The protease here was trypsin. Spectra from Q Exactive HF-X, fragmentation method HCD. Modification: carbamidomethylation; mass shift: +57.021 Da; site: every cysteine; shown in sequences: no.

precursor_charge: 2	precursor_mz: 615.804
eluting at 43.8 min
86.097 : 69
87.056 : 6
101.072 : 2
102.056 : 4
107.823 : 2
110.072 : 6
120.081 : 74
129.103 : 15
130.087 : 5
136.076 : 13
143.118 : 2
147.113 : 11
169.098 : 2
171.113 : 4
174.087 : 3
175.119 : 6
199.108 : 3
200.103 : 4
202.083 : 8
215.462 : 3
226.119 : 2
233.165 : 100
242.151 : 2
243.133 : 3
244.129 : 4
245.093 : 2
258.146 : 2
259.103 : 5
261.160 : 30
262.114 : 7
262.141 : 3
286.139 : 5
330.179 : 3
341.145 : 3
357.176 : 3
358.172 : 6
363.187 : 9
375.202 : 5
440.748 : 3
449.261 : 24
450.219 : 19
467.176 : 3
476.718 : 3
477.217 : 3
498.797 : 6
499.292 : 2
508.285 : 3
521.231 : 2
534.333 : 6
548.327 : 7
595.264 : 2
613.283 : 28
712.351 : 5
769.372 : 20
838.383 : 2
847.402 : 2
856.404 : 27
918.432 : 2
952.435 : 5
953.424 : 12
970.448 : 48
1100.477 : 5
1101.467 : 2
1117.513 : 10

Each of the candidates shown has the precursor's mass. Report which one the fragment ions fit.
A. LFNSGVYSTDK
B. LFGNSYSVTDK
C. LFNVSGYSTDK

A, which is LFNSGVYSTDK. b and y ion matches: 12 for A, 7 for B and 10 for C.

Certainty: 0.99
What each peak is:
imm L/I	86.097
imm N	87.056
imm F	120.081
y1-H2O	129.103
y1-NH3	130.087
imm Y	136.076
y1	147.113
internal-NS-CO	174.087
internal-NS	202.083
a2	233.165
y2-H2O	244.129
internal-NSG	259.103
b2	261.160
y2	262.141
b3-NH3	358.172
y3	363.187
b3	375.202
y4	450.219
internal-YSTD	467.176
y9-H2O++	476.718
y9-NH3++	477.217
y5	613.283
y6	712.351
y7	769.372
y8	856.404
b9-NH3	952.435
y9-NH3	953.424
y9	970.448
y10	1117.513